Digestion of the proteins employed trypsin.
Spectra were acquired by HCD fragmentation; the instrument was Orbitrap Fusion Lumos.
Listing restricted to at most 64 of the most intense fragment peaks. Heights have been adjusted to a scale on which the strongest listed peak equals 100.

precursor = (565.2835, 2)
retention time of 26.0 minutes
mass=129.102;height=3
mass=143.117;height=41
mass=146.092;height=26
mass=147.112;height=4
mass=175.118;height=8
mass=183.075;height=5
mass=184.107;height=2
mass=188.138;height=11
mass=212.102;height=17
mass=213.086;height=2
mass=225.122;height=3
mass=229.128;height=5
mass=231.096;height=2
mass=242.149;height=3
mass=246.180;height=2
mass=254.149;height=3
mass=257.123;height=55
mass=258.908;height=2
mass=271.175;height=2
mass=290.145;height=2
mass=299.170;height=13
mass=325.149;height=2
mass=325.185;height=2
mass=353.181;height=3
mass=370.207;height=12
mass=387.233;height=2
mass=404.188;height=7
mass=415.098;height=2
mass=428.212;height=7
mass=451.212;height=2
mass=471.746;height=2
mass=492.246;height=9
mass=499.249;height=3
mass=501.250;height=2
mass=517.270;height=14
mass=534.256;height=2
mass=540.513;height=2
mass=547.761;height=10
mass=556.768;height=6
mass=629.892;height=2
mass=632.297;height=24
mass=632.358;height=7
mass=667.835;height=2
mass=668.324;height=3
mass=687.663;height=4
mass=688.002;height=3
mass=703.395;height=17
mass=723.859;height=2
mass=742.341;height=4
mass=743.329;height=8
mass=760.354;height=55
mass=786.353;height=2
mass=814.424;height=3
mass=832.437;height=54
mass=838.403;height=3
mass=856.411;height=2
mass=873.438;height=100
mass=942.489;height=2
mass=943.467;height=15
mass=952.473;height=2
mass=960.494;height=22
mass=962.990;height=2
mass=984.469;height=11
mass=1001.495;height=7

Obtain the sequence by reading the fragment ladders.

The precursor ion (m/z 565.2835, charge 2+) has a neutral mass of 1128.552 Da.

Series: y; read from: C-terminus; start: water plus a proton (19.018):
y1 175.118: +156.100 = R
y2 290.145: +115.027 = D
y3 404.188: +114.043 = N
y4 517.270: +113.082 = L/I
y5 632.297: +115.027 = D
y6 760.354: +128.057 = Q
y7 873.438: +113.084 = L/I
y8 1001.495: +128.057 = Q
MH+ exceeds the last y ion by 128.06, corresponding to A with the terminal +57.02

Take a proton (1.007) as the start and read the b series from the N-terminus:
b2 257.123: +256.116 = possibly Q + Q
b3 370.207: +113.084 = L/I

Match = [Carbamidomethyl]-AQLQDLNDR, mass (calc.) = 1128.552 Da. The ladders do not distinguish L from I.

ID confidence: strong, 85%
Fragment matches:
y1 175.118
a2 229.128
int QL 242.149
b2 257.123
y2 290.145
b3-NH3 353.181
b3 370.207
y3 404.188
y8-H2O 2+ 492.246
y8 2+ 501.250
y4 517.270
parent-NH3 2+ 556.768
y5 632.297
y6-H2O 742.341
y6-NH3 743.329
y6 760.354
y7-NH3 856.411
y7 873.438
y8-NH3 984.469
y8 1001.495